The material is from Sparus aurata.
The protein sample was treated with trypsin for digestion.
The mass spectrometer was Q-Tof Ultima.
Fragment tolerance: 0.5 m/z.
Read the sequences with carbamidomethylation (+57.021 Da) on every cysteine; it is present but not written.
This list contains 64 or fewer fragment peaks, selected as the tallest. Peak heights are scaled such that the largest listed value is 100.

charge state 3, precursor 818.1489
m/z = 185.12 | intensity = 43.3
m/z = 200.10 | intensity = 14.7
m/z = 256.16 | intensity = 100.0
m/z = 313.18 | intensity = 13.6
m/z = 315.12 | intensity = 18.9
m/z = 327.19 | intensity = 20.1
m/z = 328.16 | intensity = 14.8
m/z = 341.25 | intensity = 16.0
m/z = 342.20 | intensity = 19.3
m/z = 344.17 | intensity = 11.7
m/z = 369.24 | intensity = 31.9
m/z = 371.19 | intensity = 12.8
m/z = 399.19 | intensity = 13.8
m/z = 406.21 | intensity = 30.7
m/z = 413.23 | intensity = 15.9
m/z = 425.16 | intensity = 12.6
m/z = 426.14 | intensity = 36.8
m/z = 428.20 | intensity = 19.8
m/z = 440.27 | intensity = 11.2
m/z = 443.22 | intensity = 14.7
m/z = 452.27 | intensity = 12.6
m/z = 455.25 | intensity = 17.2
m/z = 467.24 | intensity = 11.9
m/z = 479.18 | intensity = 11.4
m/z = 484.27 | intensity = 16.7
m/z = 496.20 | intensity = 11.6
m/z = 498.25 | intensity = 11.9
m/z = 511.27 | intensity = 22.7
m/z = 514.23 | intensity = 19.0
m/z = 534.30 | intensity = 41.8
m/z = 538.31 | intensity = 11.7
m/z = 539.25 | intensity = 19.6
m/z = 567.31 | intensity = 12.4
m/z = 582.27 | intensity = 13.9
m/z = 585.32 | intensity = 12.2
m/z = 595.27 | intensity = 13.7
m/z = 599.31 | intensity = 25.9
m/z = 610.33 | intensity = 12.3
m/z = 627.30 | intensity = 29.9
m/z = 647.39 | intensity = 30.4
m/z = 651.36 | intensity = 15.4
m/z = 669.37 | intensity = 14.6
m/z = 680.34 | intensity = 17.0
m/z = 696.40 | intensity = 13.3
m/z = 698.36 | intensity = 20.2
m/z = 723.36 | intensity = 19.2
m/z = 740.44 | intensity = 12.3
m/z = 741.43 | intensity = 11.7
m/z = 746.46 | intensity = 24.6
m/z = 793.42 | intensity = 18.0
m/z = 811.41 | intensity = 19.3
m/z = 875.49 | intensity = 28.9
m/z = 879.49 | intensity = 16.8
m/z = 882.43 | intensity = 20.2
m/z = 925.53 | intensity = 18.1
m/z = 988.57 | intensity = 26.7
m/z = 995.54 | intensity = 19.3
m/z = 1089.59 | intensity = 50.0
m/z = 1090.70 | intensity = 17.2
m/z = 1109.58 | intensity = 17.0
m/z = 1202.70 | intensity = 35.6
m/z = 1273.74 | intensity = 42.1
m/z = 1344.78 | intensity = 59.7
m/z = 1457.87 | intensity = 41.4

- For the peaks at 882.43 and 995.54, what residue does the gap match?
  A gap of 113.11 fits leucine or isoleucine (L/I), residue mass 113.08.

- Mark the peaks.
  b3 at 256.16, y13 at 1344.78, y10 at 1089.59, b2 at 185.12, y12 at 1273.74, y5 at 534.30, y14 at 1457.87, y11 at 1202.70, b4 at 369.24, y4 at 406.21, y6 at 647.39, y8 at 875.49, y9 at 988.57, y7 at 746.46, b9 at 882.43, b10 at 995.54, y10 isotope at 1090.70, y17++ at 879.49, a4 at 341.25, b7 at 696.40, b5 at 440.27

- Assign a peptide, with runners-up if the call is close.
  ALAIAQQADIIAALTLEVLKGTTK
Confidence: 0.99

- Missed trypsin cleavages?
  Yes; the enzyme missed 1, after K20.

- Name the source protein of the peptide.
  Histidine ammonia-lyase (HAL, A0A671U271), residues 353 to 376.